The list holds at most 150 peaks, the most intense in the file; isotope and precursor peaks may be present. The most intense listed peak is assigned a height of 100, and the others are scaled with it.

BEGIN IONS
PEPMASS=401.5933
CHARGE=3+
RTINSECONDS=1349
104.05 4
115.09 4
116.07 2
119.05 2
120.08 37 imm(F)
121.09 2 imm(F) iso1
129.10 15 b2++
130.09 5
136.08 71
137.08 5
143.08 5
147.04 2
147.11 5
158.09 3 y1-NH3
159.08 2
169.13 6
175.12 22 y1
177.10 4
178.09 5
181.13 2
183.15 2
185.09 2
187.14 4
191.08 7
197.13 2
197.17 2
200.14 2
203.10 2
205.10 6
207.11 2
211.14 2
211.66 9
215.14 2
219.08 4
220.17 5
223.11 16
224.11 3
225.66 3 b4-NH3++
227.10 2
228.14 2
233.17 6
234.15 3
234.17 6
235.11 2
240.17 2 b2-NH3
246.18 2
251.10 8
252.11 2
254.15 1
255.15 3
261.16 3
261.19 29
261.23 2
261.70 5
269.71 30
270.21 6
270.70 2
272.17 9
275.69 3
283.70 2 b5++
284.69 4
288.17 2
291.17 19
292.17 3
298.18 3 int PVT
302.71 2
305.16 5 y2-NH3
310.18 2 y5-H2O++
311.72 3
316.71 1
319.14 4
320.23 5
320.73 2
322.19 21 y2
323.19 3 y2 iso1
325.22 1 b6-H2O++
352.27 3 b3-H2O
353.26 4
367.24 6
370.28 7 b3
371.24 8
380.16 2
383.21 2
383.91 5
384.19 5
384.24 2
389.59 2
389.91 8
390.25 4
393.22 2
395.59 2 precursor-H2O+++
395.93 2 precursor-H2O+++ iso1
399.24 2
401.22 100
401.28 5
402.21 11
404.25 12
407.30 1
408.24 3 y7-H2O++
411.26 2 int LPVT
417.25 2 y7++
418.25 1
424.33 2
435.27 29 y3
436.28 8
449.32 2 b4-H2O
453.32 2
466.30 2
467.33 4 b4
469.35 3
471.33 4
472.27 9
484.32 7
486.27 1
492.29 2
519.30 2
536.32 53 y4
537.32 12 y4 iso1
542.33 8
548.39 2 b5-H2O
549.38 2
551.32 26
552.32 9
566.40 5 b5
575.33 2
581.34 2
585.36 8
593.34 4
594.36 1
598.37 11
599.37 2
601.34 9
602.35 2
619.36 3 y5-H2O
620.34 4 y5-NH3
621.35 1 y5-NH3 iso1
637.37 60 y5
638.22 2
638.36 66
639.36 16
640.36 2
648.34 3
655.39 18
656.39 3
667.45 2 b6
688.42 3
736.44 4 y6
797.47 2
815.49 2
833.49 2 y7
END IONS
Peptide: KKLPVTTLFR
How sure: 0.99
Theoretical neutral mass: 1201.7547 Da | Precursor mass error: +2.8 ppm | Bond coverage: 8 of 9 | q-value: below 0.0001 | Protein's organism: Cellulophaga lytica | Observed mass: 1201.758 Da | Residues the ladder does not order: none

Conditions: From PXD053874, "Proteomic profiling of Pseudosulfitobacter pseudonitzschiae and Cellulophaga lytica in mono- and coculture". Species in the dataset: Cellulophaga lytica and Pseudosulfitobacter pseudonitzschiae. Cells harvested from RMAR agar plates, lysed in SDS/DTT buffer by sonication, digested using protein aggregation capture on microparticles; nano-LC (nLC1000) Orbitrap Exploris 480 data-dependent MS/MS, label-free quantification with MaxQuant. Sample details: material: cells from agar colonies; medium: RMAR agar (1.2% agar). Digestion protease: trypsin. These are HCD spectra acquired on Orbitrap Exploris 480.